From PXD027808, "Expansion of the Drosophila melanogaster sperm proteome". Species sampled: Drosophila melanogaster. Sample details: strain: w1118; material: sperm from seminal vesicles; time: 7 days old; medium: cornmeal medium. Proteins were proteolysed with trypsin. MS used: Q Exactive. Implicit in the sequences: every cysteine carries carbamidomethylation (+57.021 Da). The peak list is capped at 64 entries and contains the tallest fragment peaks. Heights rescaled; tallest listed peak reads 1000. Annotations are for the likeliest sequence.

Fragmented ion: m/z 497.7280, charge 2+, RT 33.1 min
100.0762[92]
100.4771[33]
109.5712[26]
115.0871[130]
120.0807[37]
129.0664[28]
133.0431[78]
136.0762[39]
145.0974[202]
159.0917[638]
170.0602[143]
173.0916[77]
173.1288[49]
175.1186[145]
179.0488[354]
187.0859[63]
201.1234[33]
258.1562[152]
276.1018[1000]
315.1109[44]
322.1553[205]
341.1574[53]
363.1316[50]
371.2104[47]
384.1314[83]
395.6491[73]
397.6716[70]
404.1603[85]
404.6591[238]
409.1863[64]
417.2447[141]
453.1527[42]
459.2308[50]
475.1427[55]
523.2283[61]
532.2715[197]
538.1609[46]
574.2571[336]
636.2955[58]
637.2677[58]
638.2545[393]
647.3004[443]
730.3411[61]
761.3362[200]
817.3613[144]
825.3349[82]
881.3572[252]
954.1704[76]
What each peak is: 175.1186: y1 | 417.2447: y3 | 532.2715: y4 | 647.3004: y5 | 397.6716: y6++ | 881.3572: y7 | 201.1234: b2 | 817.3613: y7-CH4SO | 173.1288: a2
Top hit: ISM(ox)N(deam)DLER 99%
PTMs: oxidation on M3 and deamidation on N4 | Formula: C39H67N11O17S | Calculated monoisotopic mass: 993.4437 Da | Precursor mass error: -2.3 ppm | Bonds covered: 6 of 7 | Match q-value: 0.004 | Observed mass: 993.441 Da | Order not shown by the fragments: L6-E7